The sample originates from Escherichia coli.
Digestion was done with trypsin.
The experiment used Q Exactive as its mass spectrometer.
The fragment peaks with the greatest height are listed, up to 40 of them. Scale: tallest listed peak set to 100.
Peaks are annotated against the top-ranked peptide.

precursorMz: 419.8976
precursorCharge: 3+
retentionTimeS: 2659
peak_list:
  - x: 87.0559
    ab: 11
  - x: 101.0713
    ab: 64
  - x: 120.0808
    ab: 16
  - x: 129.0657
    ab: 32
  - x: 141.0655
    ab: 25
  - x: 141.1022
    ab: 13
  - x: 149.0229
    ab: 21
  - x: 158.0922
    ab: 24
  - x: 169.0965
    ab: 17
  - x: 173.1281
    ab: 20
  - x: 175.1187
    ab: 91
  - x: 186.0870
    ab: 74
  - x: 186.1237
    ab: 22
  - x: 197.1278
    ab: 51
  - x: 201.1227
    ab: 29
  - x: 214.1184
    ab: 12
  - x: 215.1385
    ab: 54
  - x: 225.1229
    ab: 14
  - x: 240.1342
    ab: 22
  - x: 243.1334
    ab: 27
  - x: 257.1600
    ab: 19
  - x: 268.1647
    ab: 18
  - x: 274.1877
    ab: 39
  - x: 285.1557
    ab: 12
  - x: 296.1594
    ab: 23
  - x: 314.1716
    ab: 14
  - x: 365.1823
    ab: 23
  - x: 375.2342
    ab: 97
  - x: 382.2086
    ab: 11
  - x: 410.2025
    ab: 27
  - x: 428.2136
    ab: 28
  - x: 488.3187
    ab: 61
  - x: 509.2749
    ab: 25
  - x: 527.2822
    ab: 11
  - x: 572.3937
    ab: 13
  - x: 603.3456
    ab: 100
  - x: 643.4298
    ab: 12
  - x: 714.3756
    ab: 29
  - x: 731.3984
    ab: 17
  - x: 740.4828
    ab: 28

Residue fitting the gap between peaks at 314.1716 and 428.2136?
A gap of 114.0420 fits asparagine (N), residue mass 114.0429.

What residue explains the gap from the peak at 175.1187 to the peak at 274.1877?
It works out to 99.0690, which fits valine (V) (residue mass 99.0684).

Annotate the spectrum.
87.0559 [N immonium] | 101.0713 [Q immonium] | 158.0922 [y1-NH3] | 173.1281 [TV-CO internal] | 175.1187 [y1] | 186.0870 [AN internal] | 186.1237 [NV-CO internal] | 201.1227 [TV internal] | 214.1184 [NV internal] | 215.1385 [a2] | 225.1229 [b2-H2O] | 243.1334 [b2] | 257.1600 [y2-NH3] | 274.1877 [y2] | 285.1557 [ANV internal] | 296.1594 [b3-H2O] | 314.1716 [b3] | 375.2342 [y3] | 410.2025 [b4-H2O] | 428.2136 [b4] | 488.3187 [y4] | 509.2749 [b5-H2O] | 527.2822 [b5] | 603.3456 [y5] | 714.3756 [y6-NH3] | 731.3984 [y6]

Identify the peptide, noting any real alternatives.
ELANVQDLTVR, 99%

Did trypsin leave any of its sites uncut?
None present.

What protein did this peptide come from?
Ribose import binding protein RbsB (rbsB, P02925), residues 71 to 81.

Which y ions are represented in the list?
y1, y2, y3, y4, y5 and y6.

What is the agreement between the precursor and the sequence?
The expected m/z is 419.8981, making the error -1.2 ppm.